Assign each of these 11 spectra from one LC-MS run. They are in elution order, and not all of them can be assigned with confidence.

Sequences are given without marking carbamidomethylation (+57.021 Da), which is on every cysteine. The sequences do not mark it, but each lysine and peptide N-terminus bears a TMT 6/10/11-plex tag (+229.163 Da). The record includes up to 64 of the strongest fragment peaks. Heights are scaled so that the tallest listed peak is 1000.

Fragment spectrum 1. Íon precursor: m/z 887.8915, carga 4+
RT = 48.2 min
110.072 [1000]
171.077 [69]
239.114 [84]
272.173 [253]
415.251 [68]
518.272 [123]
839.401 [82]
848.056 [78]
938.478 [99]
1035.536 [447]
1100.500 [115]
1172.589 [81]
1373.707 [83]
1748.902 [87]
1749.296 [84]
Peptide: ANS(ph)NLT(ph)LTDTEHENTETDHPSSLQNHPR selected as M+1 (10%); else ANS(ph)NLTLTDT(ph)EHENTETDHPSSLQNHPR selected as M+1 (10%); else ANS(ph)NLTLTDTEHENTET(ph)DHPSSLQNHPR selected as M+1 (10%); else ANS(ph)NLTLTDTEHENT(ph)ETDHPSSLQNHPR selected as M+1 (10%)
Same sequence; the site is what is uncertain.
Observed mass: 3547.537 Da (M+1 peak)
Fragment ions for the first candidate:
ion	m/z
y2	272.17
y8	938.48
y9	1035.54
y9^2+	518.27
y10	1172.59
b2	415.25
immonium H	110.07

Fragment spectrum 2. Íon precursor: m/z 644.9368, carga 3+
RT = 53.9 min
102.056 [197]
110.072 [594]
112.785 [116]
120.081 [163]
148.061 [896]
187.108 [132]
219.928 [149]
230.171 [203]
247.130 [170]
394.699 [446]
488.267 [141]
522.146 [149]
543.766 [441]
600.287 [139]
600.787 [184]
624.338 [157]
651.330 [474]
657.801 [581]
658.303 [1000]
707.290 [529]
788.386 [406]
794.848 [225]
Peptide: GSNYHLS(ph)DNDASDVE selected as M+1 (95%)
Elemental formula: C73[13C]4H116N20[15N]O35P
Calculated mass: 1930.7785 Da
Cleavages seen: 5 of 14
Protein: Proton myo-inositol cotransporter (Slc2a13, Q3UHK1)
Taxon: Mus musculus
Observed mass: 1931.789 Da (M+1 peak)
Fragment ions:
ion	m/z
y1	148.06
y2	247.13
b3	488.27
b4	651.33
b5	788.39
b5^2+	394.70
b9-H3PO4^2+	600.29
b10-H3PO4^2+	657.80
immonium E	102.06
immonium H	110.07
intact tag	230.17
b9-H3PO4^2+ 13C	600.79
b10-H3PO4^2+ 13C	658.30

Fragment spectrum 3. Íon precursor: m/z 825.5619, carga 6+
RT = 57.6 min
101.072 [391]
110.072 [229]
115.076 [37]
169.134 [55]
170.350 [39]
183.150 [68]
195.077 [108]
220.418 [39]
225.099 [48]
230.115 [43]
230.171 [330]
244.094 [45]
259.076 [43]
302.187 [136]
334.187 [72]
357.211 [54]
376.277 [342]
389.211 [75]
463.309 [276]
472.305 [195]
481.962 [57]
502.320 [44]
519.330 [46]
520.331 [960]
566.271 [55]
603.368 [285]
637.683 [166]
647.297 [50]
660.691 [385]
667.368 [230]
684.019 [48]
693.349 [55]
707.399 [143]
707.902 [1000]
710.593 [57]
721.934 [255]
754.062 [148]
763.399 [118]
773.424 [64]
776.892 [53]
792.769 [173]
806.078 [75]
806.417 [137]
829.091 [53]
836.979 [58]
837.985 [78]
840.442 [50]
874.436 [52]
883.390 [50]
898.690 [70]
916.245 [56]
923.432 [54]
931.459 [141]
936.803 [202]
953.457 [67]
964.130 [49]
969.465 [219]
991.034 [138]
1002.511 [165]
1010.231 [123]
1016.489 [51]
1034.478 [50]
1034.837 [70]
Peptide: NIEKPTGTDPAGRDS(ph)PIQSCQDLT(ph)PVSHSQSETQM(ox)GSK selected as M+1 (30%); else NIEKPTGTDPAGRDS(ph)PIQS(ph)CQDLTPVSHSQSETQM(ox)GSK selected as M+1 (10%); else NIEKPTGTDPAGRDSPIQS(ph)CQDLT(ph)PVSHSQSETQM(ox)GSK selected as M+1 (10%)
Same sequence; the site is what is uncertain.
Observed mass: 4947.328 Da (M+1 peak)
Fragment ions for the first candidate:
ion	m/z
y1	376.28
y2	463.31
y3	520.33
y4	667.37
y4^2+	334.19
y14^2+	874.44
b4^2+	472.31
b9^2+	707.90
b14^3+	637.68
b15^3+	693.35
b17^3+	763.40
b18^3+	806.08
b22^3+	969.47
y3-H2O	502.32
y4-CH4SO	603.37
y4-CH4SO^2+	302.19
y5-H2O^2+	389.21
internal-SH	225.10
internal-TQ	230.12
internal-QD	244.09
immonium Q	101.07
immonium H	110.07
intact tag	230.17
b18^3+ 13C	806.42

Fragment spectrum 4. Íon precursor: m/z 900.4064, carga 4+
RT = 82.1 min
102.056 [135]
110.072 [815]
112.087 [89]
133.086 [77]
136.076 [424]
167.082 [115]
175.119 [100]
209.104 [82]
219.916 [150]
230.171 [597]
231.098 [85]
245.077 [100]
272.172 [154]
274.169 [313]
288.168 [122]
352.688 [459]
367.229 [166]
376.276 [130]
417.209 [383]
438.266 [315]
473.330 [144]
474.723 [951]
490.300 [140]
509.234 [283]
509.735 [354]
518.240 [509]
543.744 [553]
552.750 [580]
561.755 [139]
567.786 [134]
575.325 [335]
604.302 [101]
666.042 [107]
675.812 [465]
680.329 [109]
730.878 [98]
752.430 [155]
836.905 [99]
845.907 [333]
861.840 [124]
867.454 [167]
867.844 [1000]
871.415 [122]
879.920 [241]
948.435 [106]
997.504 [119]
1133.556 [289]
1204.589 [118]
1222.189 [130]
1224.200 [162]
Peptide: HAHEEDSSIDY(ph)DLSPTDTAAHEDYVTTRL selected as M+1 (40%); else HAHEEDSSIDYDLS(ph)PTDTAAHEDYVTTRL selected as M+1 (25%); else HAHEEDSSIDYDLSPT(ph)DTAAHEDYVTTRL selected as M+1 (15%); else HAHEEDSSIDYDLSPTDT(ph)AAHEDYVTTRL selected as M+1 (10%)
Same sequence; the site is what is uncertain.
Protein: Short transient receptor potential channel 4 (Trpc4, Q9QUQ5)
Taxon: Mus musculus
Observed mass: 3597.596 Da (M+1 peak)
Fragment ions for the first candidate:
ion	m/z
y4	490.30
y6	752.43
y7	867.45
y9	1133.56
y10	1204.59
b1	367.23
b2	438.27
b3	575.33
b3^2+	288.17
b4^2+	352.69
b5^2+	417.21
b6	948.44
b6^2+	474.72
b7^2+	518.24
b8^2+	561.76
b10^2+	675.81
y12-NH3^2+	680.33
y15-NH3^2+	836.91
y16-H2O^2+	879.92
b7-H2O^2+	509.23
b8-H2O^2+	552.75
internal-AH	209.10
internal-ED	245.08
immonium E	102.06
immonium H	110.07
immonium R-NH3	112.09
immonium Y	136.08
intact tag	230.17
b7-H2O^2+ 13C	509.74

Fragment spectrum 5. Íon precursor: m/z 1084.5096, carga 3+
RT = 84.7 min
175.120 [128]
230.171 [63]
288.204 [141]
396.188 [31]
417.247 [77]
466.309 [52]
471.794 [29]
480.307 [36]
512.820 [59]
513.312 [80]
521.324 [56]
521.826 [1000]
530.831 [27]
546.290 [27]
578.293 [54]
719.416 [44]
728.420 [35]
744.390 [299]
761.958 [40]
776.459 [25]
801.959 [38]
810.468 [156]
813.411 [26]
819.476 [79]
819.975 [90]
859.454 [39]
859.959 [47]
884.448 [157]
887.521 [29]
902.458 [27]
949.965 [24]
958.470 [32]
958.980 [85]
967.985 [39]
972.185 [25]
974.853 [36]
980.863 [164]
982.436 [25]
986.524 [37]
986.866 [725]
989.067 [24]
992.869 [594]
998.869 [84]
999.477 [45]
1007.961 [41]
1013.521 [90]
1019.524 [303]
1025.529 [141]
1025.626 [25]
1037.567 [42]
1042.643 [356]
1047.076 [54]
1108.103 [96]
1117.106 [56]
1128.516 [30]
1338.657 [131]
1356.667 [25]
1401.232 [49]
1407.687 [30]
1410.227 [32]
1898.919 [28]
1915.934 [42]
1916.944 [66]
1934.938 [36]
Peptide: ERSKT(ph)PPSNLS(ph)PIEDAS(ph)PTEELR (95%)
Elemental formula: C123[13C]8H220N33[15N]2O54P3
Calculated mass: 3250.4967 Da
Cleavages seen: 8 of 22
Protein: Protein bassoon (Bsn, O88737)
Taxon: Mus musculus
Observed mass: 3250.507 Da
Fragment ions:
ion	m/z
y1	175.12
y2	288.20
y3	417.25
y4	546.29
y6	744.39
y8	982.44
b4^2+	480.31
b13^2+	1013.52
y7-H3PO4	813.41
y8-H3PO4	884.45
y9-H3PO4	999.48
y10-H3PO4	1128.52
y12-H3PO4	1338.66
b4-NH3^2+	471.79
b5-H3PO4	1042.64
b5-H3PO4^2+	521.83
b9-H3PO4^2+	719.42
b11-H3PO4^2+	859.45
internal-PPSN	396.19
intact tag	230.17
b11-H3PO4^2+ 13C	859.96

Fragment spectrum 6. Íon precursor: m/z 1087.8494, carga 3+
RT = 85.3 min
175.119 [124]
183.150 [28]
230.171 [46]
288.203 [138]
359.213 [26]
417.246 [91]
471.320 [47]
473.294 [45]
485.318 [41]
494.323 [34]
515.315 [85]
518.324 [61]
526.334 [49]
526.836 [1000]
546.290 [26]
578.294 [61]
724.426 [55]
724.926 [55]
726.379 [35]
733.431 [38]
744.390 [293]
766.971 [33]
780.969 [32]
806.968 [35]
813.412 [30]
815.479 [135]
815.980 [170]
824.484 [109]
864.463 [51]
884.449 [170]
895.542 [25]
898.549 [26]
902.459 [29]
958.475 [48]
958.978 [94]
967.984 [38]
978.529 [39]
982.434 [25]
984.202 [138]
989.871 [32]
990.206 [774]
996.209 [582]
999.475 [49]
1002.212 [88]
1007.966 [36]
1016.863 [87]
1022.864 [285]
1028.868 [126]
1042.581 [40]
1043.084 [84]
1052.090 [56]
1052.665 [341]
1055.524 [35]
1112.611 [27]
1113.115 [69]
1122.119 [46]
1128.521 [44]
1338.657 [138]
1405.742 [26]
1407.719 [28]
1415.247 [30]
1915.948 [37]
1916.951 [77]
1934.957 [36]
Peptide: ERPKT(ph)PPSNLS(ph)PIEDAS(ph)PTEELR (98%)
Elemental formula: C125[13C]8H222N33[15N]2O53P3
Calculated mass: 3260.5174 Da
Cleavages seen: 9 of 22
Protein: Protein piccolo (Pclo, Q9QYX7)
Taxon: Mus musculus
Observed mass: 3260.526 Da
Fragment ions:
ion	m/z
y1	175.12
y2	288.20
y3	417.25
y4	546.29
y6	744.39
y8	982.43
b1	359.21
b2	515.32
b4^2+	485.32
y6-H2O	726.38
y7-H3PO4	813.41
y8-H3PO4	884.45
y9-H3PO4	999.48
y10-H3PO4	1128.52
y12-H3PO4	1338.66
b5-H3PO4	1052.67
b5-H3PO4^2+	526.84
b9-H3PO4^2+	724.43
b10-H3PO4^2+	780.97
b11-H3PO4^2+	864.46
intact tag	230.17
b9-H3PO4^2+ 13C	724.93

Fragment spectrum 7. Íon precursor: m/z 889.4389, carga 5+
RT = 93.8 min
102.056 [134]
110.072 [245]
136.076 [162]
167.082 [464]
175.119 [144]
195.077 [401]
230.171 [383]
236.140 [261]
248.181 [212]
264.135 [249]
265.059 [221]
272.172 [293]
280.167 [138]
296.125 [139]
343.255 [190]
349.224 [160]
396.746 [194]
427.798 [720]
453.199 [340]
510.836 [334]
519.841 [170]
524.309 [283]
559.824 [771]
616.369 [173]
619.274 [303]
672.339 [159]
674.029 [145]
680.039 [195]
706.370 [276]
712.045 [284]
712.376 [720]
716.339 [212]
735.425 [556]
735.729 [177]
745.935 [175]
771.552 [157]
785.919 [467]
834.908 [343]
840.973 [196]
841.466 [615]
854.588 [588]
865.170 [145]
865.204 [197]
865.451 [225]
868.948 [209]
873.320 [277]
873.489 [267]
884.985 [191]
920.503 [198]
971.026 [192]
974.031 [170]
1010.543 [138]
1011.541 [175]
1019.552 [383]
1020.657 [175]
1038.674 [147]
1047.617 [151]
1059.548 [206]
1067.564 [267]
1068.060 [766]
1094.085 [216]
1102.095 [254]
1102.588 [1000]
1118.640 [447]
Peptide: IAKT(ph)PSPPEEPS(ph)PLPS(ph)PTAS(ph)PNHTLAPASPAPVRPR (40%); else IAKT(ph)PSPPEEPSPLPS(ph)PT(ph)AS(ph)PNHTLAPASPAPVRPR (10%); else IAKT(ph)PS(ph)PPEEPS(ph)PLPSPTAS(ph)PNHTLAPASPAPVRPR (5%); else IAKT(ph)PSPPEEPS(ph)PLPSPT(ph)AS(ph)PNHTLAPASPAPVRPR (5%)
Same sequence; the site is what is uncertain.
Observed mass: 4442.158 Da
Fragment ions for the first candidate:
ion	m/z
y1	175.12
y2	272.17
y7^2+	396.75
y10	1047.62
y10^2+	524.31
y11	1118.64
y11^2+	559.82
y12^2+	616.37
y14^2+	735.43
y16^2+	840.97
y20^3+	706.37
b1	343.26
b3	771.55
b4-H3PO4	854.59
b4-H3PO4^2+	427.80
b6-H3PO4	1038.67
b6-H3PO4^2+	519.84
b10-H3PO4^2+	745.94
b10-H2O^2+	785.92
internal-PPEE	453.20
immonium E	102.06
immonium H	110.07
intact tag	230.17

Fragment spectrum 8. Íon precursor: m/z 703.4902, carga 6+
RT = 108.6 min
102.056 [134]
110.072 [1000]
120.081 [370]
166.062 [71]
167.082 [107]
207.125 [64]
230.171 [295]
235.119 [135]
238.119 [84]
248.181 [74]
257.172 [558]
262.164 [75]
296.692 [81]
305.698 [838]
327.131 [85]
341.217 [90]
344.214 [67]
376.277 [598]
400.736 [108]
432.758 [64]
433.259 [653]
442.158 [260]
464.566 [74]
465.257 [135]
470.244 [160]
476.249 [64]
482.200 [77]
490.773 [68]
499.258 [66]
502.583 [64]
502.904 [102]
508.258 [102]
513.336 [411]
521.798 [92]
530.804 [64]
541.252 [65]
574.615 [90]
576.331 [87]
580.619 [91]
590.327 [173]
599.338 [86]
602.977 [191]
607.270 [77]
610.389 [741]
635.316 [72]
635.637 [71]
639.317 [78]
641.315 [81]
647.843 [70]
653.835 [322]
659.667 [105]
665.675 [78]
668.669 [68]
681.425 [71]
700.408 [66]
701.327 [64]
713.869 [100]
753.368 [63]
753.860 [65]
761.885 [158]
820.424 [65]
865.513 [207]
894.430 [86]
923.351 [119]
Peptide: FRT(ph)PSELHNDNFS(ph)LS(ph)TIAEGSHPNDDPSAPHK (20%); else FRTPS(ph)ELHNDNFS(ph)LS(ph)TIAEGSHPNDDPSAPHK (10%); else FRT(ph)PSELHNDNFSLS(ph)T(ph)IAEGSHPNDDPSAPHK (10%); else FRT(ph)PSELHNDNFS(ph)LST(ph)IAEGSHPNDDPSAPHK (10%)
Same sequence; the site is what is uncertain.
Observed mass: 4214.898 Da
Fragment ions for the first candidate:
ion	m/z
y1	376.28
y2	513.34
y2^2+	257.17
y3	610.39
y3^2+	305.70
y4	681.43
y4^2+	341.22
y6	865.51
y6^2+	433.26
y7^2+	490.77
y10^2+	653.84
y15^2+	894.43
b8^2+	639.32
b9^3+	464.57
b10^2+	753.86
b10^3+	502.90
b5-H3PO4^2+	400.74
b6-H3PO4^2+	465.26
b7-H3PO4^2+	521.80
b8-H3PO4^2+	590.33
b11-H3PO4^2+	761.89
internal-HP-CO	207.13
internal-HP	235.12
internal-PND	327.13
internal-PNDD	442.16
immonium E	102.06
immonium H	110.07
immonium F	120.08
intact tag	230.17

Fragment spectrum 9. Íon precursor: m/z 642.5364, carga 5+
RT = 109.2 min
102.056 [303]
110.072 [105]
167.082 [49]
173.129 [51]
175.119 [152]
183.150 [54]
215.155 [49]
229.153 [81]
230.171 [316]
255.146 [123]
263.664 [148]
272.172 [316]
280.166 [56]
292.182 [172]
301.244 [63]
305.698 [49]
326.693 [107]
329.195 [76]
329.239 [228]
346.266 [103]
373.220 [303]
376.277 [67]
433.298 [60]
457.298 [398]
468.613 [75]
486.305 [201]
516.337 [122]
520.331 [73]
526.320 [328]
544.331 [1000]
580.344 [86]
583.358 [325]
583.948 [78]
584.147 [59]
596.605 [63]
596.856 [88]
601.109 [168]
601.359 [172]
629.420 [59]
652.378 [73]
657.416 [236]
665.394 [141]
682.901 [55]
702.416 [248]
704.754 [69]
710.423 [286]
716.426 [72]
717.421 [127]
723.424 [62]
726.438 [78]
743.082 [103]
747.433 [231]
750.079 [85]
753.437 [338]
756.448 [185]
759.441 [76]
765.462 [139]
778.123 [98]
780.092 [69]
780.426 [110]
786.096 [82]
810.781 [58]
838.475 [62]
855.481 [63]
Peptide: VQSLEGEKLS(ph)PKS(ph)DIS(ph)PLTPR (98%)
Elemental formula: C123[13C]12H232N30[15N]3O49P3
Calculated mass: 3207.6203 Da
Cleavages seen: 10 of 20
Protein: Microtubule-associated protein 1B (Map1b, P14873)
Taxon: Mus musculus
Observed mass: 3207.646 Da
Fragment ions:
ion	m/z
y1	175.12
y2	272.17
y3	373.22
y4	486.31
y5	583.36
y5^2+	292.18
b1	329.24
b2	457.30
b3	544.33
b4	657.42
b8^2+	665.39
y2-NH3	255.15
y6-H3PO4	652.38
y6-H3PO4^2+	326.69
y7-H3PO4	765.46
b3-H2O	526.32
b10-H3PO4^2+	756.45
a1	301.24
a3	516.34
a4	629.42
immonium E	102.06
intact tag	230.17

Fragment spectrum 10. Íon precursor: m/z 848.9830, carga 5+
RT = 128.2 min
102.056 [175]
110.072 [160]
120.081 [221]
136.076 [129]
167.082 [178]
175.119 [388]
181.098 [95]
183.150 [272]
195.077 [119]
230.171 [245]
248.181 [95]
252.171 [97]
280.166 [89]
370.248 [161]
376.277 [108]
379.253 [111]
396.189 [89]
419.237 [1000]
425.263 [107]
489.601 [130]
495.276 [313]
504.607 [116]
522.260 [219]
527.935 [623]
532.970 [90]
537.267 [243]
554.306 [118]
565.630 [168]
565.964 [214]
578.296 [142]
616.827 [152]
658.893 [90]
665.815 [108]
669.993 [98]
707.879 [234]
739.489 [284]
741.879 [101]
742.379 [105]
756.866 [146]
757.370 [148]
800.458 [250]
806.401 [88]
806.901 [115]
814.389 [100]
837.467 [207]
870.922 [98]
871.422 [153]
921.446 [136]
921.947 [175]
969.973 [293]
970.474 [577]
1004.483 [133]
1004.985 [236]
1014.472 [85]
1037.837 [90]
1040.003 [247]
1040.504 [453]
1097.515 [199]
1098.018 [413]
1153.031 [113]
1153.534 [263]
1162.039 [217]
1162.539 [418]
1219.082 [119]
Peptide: S(ph)KT(ph)PPSNLS(ph)PIEDAS(ph)PTEELRQAAEMEELHR (90%)
Elemental formula: C161[13C]8H280N44[15N]2O70P4S
Calculated mass: 4239.8645 Da
Cleavages seen: 11 of 30
Protein: Protein bassoon (Bsn, O88737)
Taxon: Mus musculus
Observed mass: 4239.879 Da
Fragment ions:
ion	m/z
y1	175.12
y3	425.26
y4	554.31
y6	814.39
y8	1014.47
y12^2+	741.88
y13^2+	806.40
y14^2+	870.92
y15^2+	921.45
y16^2+	969.97
b7^2+	665.82
y17-H3PO4^2+	1004.48
y18-H3PO4^2+	1040.00
y19-H3PO4^2+	1097.52
y20-H3PO4^2+	1162.04
b3-H3PO4	837.47
b3-H3PO4^2+	419.24
b7-H3PO4^2+	616.83
b9-H3PO4^2+	756.87
internal-PPSN	396.19
immonium E	102.06
immonium H	110.07
intact tag	230.17
y12^2+ 13C	742.38
b9-H3PO4^2+ 13C	757.37
y13^2+ 13C	806.90
y14^2+ 13C	871.42
y15^2+ 13C	921.95
y16^2+ 13C	970.47
y17-H3PO4^2+ 13C	1004.99
y18-H3PO4^2+ 13C	1040.50
y19-H3PO4^2+ 13C	1098.02
y20-H3PO4^2+ 13C	1162.54

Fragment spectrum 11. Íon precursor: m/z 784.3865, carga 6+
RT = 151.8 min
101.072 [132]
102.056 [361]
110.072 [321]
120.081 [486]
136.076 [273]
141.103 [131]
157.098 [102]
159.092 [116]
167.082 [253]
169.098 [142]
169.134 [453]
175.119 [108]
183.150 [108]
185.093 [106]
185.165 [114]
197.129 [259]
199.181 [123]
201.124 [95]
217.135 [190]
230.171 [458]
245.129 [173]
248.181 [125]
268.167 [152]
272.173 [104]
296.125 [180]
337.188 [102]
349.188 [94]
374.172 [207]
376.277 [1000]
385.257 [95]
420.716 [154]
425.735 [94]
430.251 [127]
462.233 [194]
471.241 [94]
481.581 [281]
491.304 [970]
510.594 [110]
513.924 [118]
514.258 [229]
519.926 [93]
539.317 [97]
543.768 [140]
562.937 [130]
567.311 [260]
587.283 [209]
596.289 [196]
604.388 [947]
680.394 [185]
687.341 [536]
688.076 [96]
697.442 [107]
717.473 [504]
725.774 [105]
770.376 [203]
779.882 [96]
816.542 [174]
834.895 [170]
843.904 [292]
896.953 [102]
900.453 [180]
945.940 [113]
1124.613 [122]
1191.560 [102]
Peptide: AEHICTYSLS(ph)PSELPVASVEKDS(ph)PES(ph)PFEVIIDK (45%); else AEHICTYSLS(ph)PSELPVAS(ph)VEKDSPES(ph)PFEVIIDK (10%); else AEHICTYSLS(ph)PSELPVAS(ph)VEKDS(ph)PESPFEVIIDK (10%); else AEHICT(ph)YSLSPSELPVASVEKDS(ph)PES(ph)PFEVIIDK (10%)
Same sequence; the site is what is uncertain.
Observed mass: 4700.275 Da
Fragment ions for the first candidate:
ion	m/z
y1	376.28
y2	491.30
y3	604.39
y4	717.47
y5	816.54
b2	430.25
b3	567.31
b4	680.39
b5^2+	420.72
b6^2+	471.24
b8	1191.56
b8^2+	596.29
b6-H2O^2+	462.23
b7-H2O^2+	543.77
b8-H2O^2+	587.28
b10-H3PO4^2+	687.34
b13-H3PO4^2+	843.90
b14-H3PO4^2+	900.45
a3	539.32
internal-PS-CO	157.10
internal-PS-H2O	167.08
internal-PV-CO	169.13
internal-PS	185.09
internal-PV	197.13
internal-SL	201.12
internal-PF-CO	217.14
internal-PF	245.13
internal-PVA	268.17
internal-PFE	374.17
immonium E	102.06
immonium H	110.07
immonium F	120.08
immonium Y	136.08
intact tag	230.17

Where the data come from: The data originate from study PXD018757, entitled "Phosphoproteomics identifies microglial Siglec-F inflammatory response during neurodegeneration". Material from Mus musculus was analysed. Recorded for this sample: method: TMT labelled, phosphopeptide enrichment, LC-MS/MS. Peptides were produced with trypsin as the protease. The spectra were recorded with HCD fragmentation.